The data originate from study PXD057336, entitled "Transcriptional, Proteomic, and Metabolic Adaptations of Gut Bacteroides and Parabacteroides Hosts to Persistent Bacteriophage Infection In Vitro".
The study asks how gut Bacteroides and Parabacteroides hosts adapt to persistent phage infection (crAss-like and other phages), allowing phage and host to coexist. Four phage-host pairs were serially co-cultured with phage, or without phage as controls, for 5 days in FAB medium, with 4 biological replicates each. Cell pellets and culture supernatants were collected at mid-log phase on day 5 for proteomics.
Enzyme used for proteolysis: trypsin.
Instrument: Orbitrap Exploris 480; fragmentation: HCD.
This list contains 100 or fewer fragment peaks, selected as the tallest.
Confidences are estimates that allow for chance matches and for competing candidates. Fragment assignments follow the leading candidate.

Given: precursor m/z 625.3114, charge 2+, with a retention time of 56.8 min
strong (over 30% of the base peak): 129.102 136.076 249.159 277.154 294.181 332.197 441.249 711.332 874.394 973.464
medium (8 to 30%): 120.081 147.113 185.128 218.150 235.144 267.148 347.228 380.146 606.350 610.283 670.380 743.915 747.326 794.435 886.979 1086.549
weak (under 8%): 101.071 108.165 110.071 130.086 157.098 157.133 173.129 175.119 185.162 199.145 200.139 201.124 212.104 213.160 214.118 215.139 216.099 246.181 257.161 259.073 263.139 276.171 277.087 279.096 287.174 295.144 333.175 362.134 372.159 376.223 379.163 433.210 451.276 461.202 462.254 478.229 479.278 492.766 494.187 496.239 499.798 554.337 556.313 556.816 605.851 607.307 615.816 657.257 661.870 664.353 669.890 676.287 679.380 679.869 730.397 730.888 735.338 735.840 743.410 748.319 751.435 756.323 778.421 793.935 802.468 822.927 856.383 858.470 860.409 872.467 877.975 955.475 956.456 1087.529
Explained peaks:
* 249.159 = a2
* 136.076 = immonium Y
* 973.464 = y8
* 277.154 = b2
* 874.394 = y7
* 129.102 = y1-H2O
* 711.332 = y6
* 147.113 = y1
* 218.150 = y2
* 610.283 = y5
* 1086.549 = y9
* 235.144 = VY-CO internal
* 376.223 = b3
* 496.239 = y4
* 130.086 = y1-NH3
* 333.175 = y3
* 856.383 = y7-H2O
* 478.229 = y4-H2O
* 279.096 = YD internal
* 494.187 = TNYD internal
* 263.139 = VY internal
* 201.124 = y2-NH3
* 379.163 = YTN internal
* 200.139 = y2-H2O
* 213.160 = LV internal
* 216.099 = TN internal
Interpretation: YLVYTNYDAK (near certain)
Precursor mass error: +4.5 ppm
Explained intensity: 51%
Bond coverage: 9 of 9
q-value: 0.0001
Protein's organism: Bacteroides intestinalis
Precursor neutral mass: 1248.608 Da